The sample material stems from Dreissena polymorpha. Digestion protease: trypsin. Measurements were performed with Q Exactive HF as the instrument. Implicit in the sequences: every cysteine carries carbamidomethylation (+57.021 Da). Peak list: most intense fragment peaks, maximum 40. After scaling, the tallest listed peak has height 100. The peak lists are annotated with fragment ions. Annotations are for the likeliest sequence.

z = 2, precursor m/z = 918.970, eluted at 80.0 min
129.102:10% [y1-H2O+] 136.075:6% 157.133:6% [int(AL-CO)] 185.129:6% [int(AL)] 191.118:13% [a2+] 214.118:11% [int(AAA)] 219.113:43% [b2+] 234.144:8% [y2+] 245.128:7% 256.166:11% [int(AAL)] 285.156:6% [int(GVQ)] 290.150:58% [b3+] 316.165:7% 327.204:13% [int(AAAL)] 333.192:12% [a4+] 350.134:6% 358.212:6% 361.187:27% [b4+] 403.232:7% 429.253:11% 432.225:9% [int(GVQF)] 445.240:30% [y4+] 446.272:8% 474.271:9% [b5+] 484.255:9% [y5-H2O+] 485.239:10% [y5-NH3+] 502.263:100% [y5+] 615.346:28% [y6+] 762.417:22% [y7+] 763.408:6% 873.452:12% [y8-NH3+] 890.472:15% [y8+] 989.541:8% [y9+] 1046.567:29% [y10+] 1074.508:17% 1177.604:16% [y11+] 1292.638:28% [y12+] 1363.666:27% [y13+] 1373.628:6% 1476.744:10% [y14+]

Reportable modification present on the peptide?
No, there is none to report.

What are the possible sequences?
  FAAALADMGVQFIGPNSK	firm, 99%

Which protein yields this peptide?
Propionyl-CoA carboxylase alpha chain, mitochondrial (DPMN_138067, A0A9D4JEA1), residues 123 to 140.

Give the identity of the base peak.
The signal at m/z 502.263 corresponds to y5+, namely the last 5 residues (GPNSK), charge 1+.

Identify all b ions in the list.
b2, b3, b4 and b5.